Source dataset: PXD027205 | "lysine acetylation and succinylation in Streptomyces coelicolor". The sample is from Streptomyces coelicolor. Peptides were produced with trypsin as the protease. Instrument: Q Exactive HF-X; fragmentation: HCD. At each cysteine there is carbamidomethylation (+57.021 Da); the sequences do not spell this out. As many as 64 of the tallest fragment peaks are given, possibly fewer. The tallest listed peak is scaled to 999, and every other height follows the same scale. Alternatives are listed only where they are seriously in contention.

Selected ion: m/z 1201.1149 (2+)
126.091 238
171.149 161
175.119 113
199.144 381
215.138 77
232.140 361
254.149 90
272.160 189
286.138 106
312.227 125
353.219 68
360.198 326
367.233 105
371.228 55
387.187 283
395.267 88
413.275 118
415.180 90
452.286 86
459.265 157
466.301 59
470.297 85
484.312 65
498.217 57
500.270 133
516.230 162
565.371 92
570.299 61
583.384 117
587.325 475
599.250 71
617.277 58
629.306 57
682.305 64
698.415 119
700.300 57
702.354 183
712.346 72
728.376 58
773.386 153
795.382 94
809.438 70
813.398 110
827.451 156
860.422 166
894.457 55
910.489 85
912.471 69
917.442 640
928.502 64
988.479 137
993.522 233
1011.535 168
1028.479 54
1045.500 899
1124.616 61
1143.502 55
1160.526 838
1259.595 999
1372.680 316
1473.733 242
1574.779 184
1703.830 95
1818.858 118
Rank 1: VVITK[Acetyl]DETTIVDGAGSADQVQGR [99%]
Mods: acetylation on K5 | Calculated monoisotopic mass: 2400.2132 Da | Explained intensity: 87% | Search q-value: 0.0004 | Organism: Streptomyces coelicolor | Measured neutral mass: 2400.215 Da | Order not shown by the fragments: none
Fragment annotation:
126.091 imm. K(ac)-NH3
171.149 a2
175.119 y1
199.144 b2
215.138 IT internal
232.140 y2
254.149 TK[Acetyl]-H2O internal
272.160 TK[Acetyl] internal
286.138 K[Acetyl]D internal
312.227 b3
360.198 y3
387.187 TK[Acetyl]D internal
395.267 b4-H2O
413.275 b4
415.180 K[Acetyl]DE internal
459.265 y4
484.312 VITK[Acetyl] internal
500.270 ITK[Acetyl]D internal
516.230 TK[Acetyl]DE internal
565.371 b5-H2O
570.299 y5-NH3
583.384 b5
587.325 y5
698.415 b6
702.354 y6
773.386 y7
809.438 b7-H2O
827.451 b7
860.422 y8
910.489 b8-H2O
917.442 y9
928.502 b8
988.479 y10
1011.535 b9-H2O
1028.479 y11-NH3
1045.500 y11
1124.616 b10-H2O
1143.502 y12-NH3
1160.526 y12
1259.595 y13
1372.680 y14
1473.733 y15
1574.779 y16
1703.830 y17
1818.858 y18